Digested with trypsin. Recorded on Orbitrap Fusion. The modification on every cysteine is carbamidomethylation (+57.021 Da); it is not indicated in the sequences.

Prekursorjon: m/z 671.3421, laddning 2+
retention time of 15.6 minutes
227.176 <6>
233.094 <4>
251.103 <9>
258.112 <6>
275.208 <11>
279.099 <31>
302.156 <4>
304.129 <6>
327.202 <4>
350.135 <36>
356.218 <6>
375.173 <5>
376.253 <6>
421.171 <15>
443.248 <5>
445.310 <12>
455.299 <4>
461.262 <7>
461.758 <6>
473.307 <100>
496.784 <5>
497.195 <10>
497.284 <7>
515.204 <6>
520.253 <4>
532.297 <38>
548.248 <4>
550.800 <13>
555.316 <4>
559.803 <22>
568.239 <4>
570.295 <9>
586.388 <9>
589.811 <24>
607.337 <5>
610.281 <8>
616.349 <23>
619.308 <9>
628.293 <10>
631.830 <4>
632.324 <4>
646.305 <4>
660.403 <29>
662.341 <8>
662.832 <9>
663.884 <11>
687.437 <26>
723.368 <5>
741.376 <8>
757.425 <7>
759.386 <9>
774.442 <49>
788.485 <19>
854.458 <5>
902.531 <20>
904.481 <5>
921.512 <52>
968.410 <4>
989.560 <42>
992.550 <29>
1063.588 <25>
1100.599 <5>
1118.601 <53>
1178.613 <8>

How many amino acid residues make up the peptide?
The peptide has 12 residues.

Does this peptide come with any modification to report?
Modifications to report: none.

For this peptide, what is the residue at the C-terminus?
Lysine (K).

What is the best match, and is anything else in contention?
YDAAFNSQAVKK
Est. probability: 0.99

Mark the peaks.
275.208 y2 | 445.310 y4 | 660.403 y6 | 774.442 y7 | 921.512 y8 | 461.262 y8^2 | 992.550 y9 | 496.784 y9^2 | 1063.588 y10 | 532.297 y10^2 | 1178.613 y11 | 589.811 y11^2 | 279.099 b2 | 350.135 b3 | 421.171 b4 | 568.239 b5 | 968.410 b9 | 757.425 y7-NH3 | 904.481 y8-NH3 | 251.103 a2 | 662.341 precursor-H2O^2 | 662.832 precursor-NH3^2

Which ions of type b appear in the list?
b2, b3, b4, b5 and b9.